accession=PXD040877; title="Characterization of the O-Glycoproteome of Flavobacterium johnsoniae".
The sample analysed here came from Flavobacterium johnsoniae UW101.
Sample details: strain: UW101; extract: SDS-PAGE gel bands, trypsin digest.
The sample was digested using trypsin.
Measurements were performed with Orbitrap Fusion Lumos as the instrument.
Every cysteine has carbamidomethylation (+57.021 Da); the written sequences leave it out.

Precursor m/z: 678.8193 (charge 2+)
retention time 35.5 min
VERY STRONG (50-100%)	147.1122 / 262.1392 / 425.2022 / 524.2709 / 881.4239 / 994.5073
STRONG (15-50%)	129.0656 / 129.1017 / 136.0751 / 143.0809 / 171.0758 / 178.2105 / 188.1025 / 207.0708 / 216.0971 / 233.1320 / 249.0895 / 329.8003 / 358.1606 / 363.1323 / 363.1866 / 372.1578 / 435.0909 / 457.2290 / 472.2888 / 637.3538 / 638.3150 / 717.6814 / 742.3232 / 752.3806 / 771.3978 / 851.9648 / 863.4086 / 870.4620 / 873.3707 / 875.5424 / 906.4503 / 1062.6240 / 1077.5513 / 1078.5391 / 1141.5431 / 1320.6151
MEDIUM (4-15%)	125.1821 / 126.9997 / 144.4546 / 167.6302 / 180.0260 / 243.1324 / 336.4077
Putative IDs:
1. NTM[Oxidation]IEDIVYDK | high
Modified residues: oxidation on M3
Formula: C58H93N13O22S
Calculated monoisotopic mass: 1355.6279 Da
Mass error: -2.8 ppm
Matched intensity: 62%
Backbone bonds with an ion: 9 of 10
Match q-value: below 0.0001
Protein match: Cell division protein FtsX (ftsX, A5FMG4)
Location: 140-150
Precursor neutral mass: 1355.624 Da
Identified fragments:
| m/z | ion |
|---|---|
| 147.1122 | y1 |
| 262.1392 | y2 |
| 425.2022 | y3 |
| 524.2709 | y4 |
| 637.3538 | y5 |
| 752.3806 | y6 |
| 881.4239 | y7 |
| 994.5073 | y8 |
| 1141.5431 | y9 |
| 216.0971 | b2 |
| 363.1323 | b3 |
| 129.1017 | y1-H2O |
| 863.4086 | y7-H2O |
| 1077.5513 | y9-CH4SO |
| 188.1025 | a2 |
| 243.1324 | int. IE |
| 249.0895 | int. TM[Oxidation] |
| 358.1606 | int. IED |
| 457.2290 | int. EDIV |
| 136.0751 | Imm-Y |